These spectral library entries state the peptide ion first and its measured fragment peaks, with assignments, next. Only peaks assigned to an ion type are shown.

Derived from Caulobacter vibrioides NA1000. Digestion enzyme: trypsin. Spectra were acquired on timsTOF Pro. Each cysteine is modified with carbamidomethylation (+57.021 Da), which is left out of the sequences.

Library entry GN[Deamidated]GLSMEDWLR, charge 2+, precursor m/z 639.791
(288.201 | 17) (y(2))
(315.167 | 47) (a(4))
(343.159 | 10) (b(4))
(402.198 | 5) (a(5))
(412.180 | 6) (b(5)-H2O)
(430.194 | 5) (b(5))
(474.276 | 20) (y(3))
(589.307 | 25) (y(4))
(602.270 | 5) (y(10)-H2O++)
(718.351 | 81) (y(5))
(849.391 | 63) (y(6))
(918.413 | 5) (y(7)-H2O)
(919.402 | 9) (y(7)-NH3)
(936.422 | 100) (y(7))
(1049.506 | 8) (y(8))
P(correct): 95%

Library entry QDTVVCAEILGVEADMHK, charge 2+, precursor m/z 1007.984
(244.092 | 2) (b(2))
(284.168 | 3) (y(2))
(328.116 | 2) (b(3)-NH3)
(345.140 | 8) (b(3))
(415.212 | 7) (y(3))
(426.200 | 4) (b(4)-H2O)
(427.180 | 7) (b(4)-NH3)
(444.207 | 11) (b(4))
(515.283 | 3) (a(5))
(525.267 | 5) (b(5)-H2O)
(526.248 | 4) (b(5)-NH3)
(530.241 | 4) (y(4))
(543.276 | 8) (b(5))
(601.276 | 4) (y(5))
(685.300 | 1) (b(6)-H2O)
(686.280 | 5) (b(6)-NH3)
(703.307 | 3) (b(6))
(712.313 | 2) (y(6)-H2O)
(730.320 | 8) (y(6))
(757.326 | 4) (b(7)-NH3)
(774.349 | 1) (b(7))
(829.381 | 3) (y(7))
(886.363 | 2) (b(8)-NH3)
(886.405 | 8) (y(8))
(903.384 | 2) (b(8))
(904.384 | 2) (b(8) iso1)
(1016.472 | 4) (b(9))
(1111.545 | 2) (b(10)-H2O)
(1112.578 | 4) (y(10))
(1241.613 | 4) (y(11))
(1312.656 | 2) (y(12))
(1472.680 | 5) (y(13))
(1571.750 | 2) (y(14))
(1771.862 | 5) (y(16))
(2014.955 | 100) (prec)
P(correct): 99%

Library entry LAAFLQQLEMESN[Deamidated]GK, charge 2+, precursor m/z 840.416
(256.164 | 25) (b(3))
(319.158 | 16) (y(3))
(332.197 | 28) (AFL internal)
(370.209 | 6) (LQQ internal)
(375.238 | 35) (a(4))
(403.233 | 58) (b(4))
(406.194 | 33) (y(4))
(488.322 | 7) (a(5))
(516.318 | 35) (b(5))
(517.221 | 8) (y(5)-H2O)
(517.277 | 6) (FLQQ internal)
(535.238 | 8) (y(5))
(616.381 | 12) (a(6))
(627.352 | 9) (b(6)-NH3)
(639.306 | 5) (y(11)++)
(644.377 | 20) (b(6))
(666.277 | 25) (y(6))
(748.353 | 5) (y(13)++)
(772.437 | 9) (b(7))
(777.312 | 5) (y(7)-H2O)
(795.315 | 45) (y(7))
(885.520 | 11) (b(8))
(890.389 | 5) (y(8)-H2O)
(908.401 | 32) (y(8))
(1014.567 | 16) (b(9))
(1019.433 | 19) (y(9)-NH3)
(1036.460 | 41) (y(9))
(1146.504 | 5) (y(10)-H2O)
(1147.496 | 10) (y(10)-NH3)
(1164.511 | 52) (y(10))
(1277.599 | 28) (y(11))
(1424.670 | 21) (y(12))
(1679.828 | 100) (prec)
P(correct): 95%